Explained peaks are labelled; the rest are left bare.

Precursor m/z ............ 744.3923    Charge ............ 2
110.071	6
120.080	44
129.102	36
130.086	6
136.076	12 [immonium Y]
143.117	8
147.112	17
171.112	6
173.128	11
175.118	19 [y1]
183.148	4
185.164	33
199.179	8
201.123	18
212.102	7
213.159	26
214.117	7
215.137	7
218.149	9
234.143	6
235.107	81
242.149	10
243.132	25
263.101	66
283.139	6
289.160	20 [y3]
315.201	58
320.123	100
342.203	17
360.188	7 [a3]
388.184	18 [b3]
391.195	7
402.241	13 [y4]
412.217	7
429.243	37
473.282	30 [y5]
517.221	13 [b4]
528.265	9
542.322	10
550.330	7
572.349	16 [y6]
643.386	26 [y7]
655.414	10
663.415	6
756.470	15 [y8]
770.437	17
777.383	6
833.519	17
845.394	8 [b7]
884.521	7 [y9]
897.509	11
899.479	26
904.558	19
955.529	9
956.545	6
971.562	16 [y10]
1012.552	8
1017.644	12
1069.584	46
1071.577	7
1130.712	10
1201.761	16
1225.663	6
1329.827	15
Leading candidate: (-17.03)-QYLESQLAVALGGR (strong)
Modifications: cyclisation to pyroglutamate on the N-terminus
Elemental formula: C66H106N18O21
Mass error: -5.3 ppm
Intensity explained: 19%
Backbone bonds with an ion: 10 of 13
Taxon: Phaeodactylum tricornutum
Order taken from the database: Q1-L3

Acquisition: Taxon: Phaeodactylum tricornutum. Recorded for this sample: material: cells. Proteins were cut into peptides with trypsin. The mass spectrometer was Q Exactive Plus.